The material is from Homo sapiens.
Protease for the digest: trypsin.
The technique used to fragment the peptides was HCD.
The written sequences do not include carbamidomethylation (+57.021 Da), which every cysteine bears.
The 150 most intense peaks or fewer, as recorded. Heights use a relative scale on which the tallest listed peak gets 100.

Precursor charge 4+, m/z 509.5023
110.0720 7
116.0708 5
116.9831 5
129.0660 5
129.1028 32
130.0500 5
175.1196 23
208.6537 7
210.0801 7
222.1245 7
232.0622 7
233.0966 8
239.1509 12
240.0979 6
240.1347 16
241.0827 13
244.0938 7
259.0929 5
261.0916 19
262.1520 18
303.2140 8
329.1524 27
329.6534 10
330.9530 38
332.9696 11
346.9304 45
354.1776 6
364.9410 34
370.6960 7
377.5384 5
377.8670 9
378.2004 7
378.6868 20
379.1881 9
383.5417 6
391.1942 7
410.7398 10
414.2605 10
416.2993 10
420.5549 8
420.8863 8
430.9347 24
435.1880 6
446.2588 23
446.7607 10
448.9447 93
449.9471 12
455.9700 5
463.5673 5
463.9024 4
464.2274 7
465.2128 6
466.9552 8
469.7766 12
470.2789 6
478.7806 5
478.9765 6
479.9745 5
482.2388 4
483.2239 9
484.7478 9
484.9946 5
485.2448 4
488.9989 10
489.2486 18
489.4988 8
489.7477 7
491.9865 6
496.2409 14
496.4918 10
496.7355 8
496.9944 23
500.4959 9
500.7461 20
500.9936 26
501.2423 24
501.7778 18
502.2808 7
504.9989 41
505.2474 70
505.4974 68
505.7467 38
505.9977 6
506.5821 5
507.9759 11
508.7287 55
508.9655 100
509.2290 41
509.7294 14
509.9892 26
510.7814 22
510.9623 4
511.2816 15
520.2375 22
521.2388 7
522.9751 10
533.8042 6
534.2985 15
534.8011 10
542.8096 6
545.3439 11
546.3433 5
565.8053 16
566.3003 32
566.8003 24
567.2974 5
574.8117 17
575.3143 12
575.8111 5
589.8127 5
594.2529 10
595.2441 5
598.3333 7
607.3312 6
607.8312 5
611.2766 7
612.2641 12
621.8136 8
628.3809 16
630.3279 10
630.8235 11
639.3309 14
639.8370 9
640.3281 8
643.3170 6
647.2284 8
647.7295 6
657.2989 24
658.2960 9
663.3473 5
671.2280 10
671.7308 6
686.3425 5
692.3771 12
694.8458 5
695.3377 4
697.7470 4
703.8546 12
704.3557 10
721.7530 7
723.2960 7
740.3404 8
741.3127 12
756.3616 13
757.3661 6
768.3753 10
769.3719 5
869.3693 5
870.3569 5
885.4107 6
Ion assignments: 175.12 y1, 208.65 y3²⁺, 239.15 b2-H2O, 240.13 b2-NH3, 303.21 y2, 354.18 b3-NH3, 383.54 y9³⁺, 410.74 y6²⁺, 414.26 y7-CH4SO²⁺, 416.30 y3, 435.19 b7-H2O²⁺, 446.26 y7²⁺, 446.76 y7²⁺ M+1, 482.24 b4-H2O, 483.22 b4-NH3, 501.78 y8-H2O²⁺, 502.28 y8-H2O²⁺ M+1, 505.00 prec-H2O⁴⁺, 505.25 prec-NH3⁴⁺, 505.50 prec-NH3⁴⁺ M+1, 505.75 prec-NH3⁴⁺ M+2, 506.00 prec-NH3⁴⁺ M+3, 542.81 y9-CH4SO²⁺, 545.34 y4, 546.34 y4 M+1, 565.81 y9-H2O²⁺, 566.30 y9-NH3²⁺, 566.80 y9-NH3²⁺ M+1, 567.30 y9-NH3²⁺ M+2, 574.81 y9²⁺, 575.31 y9²⁺ M+1, 575.81 y9²⁺ M+2, 607.33 y10-CH4SO²⁺, 607.83 y10-CH4SO²⁺ M+1, 611.28 b5-H2O, 612.26 b5-NH3, 628.38 y5-CH4SO, 630.33 y10-H2O²⁺, 630.82 y10-NH3²⁺, 639.33 y10²⁺, 639.84 y10²⁺ M+1, 692.38 y5, 694.85 y11-H2O²⁺, 695.34 y11-NH3²⁺, 703.85 y11²⁺, 704.36 y11²⁺ M+1, 741.31 b6-NH3, 768.38 y12²⁺, 869.37 b7-H2O, 870.36 b7-NH3
Top hit: QKNEEEEQEAKM[Oxidation]ELKR [confident, 99%]
Modifications: oxidation on M12 | Monoisotopic mass: 2033.9688 Da | Mass error: +5.5 ppm | Share of listed intensity explained: 35% | Backbone bonds with an ion: 11 of 15 | Source protein: Phosphatase and actin regulator 2 (PHACTR2, O75167) | Protein positions: 538-553 | Species: Homo sapiens | Order not fixed by the main ion series: Q1-E4, Q8-E9